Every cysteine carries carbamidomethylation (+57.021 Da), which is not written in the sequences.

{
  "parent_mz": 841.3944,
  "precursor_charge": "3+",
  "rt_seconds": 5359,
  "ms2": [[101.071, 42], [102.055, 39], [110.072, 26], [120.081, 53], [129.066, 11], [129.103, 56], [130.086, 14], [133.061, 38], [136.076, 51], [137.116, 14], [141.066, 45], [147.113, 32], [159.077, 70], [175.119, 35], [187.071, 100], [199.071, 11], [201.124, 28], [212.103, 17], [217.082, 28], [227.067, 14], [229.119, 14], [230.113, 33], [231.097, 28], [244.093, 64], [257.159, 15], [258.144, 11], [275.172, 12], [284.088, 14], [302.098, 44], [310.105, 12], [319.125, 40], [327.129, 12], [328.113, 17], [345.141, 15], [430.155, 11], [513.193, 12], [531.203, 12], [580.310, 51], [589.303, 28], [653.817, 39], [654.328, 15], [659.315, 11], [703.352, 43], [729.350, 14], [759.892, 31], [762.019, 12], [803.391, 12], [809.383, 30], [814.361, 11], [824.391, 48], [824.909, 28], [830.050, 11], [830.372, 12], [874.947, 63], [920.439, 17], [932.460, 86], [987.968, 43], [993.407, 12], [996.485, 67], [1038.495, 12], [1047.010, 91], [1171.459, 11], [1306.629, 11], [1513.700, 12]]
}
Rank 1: [Carbamyl]-EEQTQDTELVETRPAGDGTFQK
Certainty: near certain
Modifications: carbamylation on the N-terminus
Elemental formula: C104H164N30O43
Calculated monoisotopic mass: 2521.1569 Da
Bonds covered: 13 of 21
Protein: HLA class I histocompatibility antigen, alpha chain F (HLA-F, P30511)
Residues: 243-264
Species: Homo sapiens
Order not shown by the fragments: E1-E2, T7-E8, T12-R13, P14-D17, G18-F20
Annotated peaks: 101.071 is Imm-Q; 102.055 is Imm-E; 120.081 is Imm-F; 129.066 is int. AG; 129.103 is y1-H2O; 130.086 is y1-NH3; 141.066 is int. GT-H2O; 147.113 is y1; 159.077 is int. GT; 199.071 is int. DT-H2O; 201.124 is int. VE-CO; 212.103 is int. QT-H2O; 217.082 is int. DT; 229.119 is int. VE; 230.113 is int. QT; 231.097 is int. TE; 244.093 is int. QD; 257.159 is y2-H2O; 258.144 is y2-NH3; 275.172 is y2; 284.088 is b2-H2O; 302.098 is b2; 327.129 is int. TQD-H2O; 345.141 is int. TQD; 430.155 is b3; 513.193 is b4-H2O; 531.203 is b4; 580.310 is y5; 589.303 is y11++; 653.817 is y12++; 703.352 is y13++; 759.892 is y14++; 874.947 is y16++; 920.439 is y9; 932.460 is y17++; 987.968 is y18-NH3++; 996.485 is y18++; 1038.495 is y19-NH3++; 1047.010 is y19++; 1306.629 is y12

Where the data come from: This sample is of Homo sapiens origin. Sample details: material: formalin-fixed paraffin-embedded tumor tissue; clinical group: diffuse large B-cell lymphoma; mixed: patient tumor and super-SILAC cell line standard; extract: tryptic peptides, strong anion exchange fractionation. Tandem mass spectra were obtained by HCD.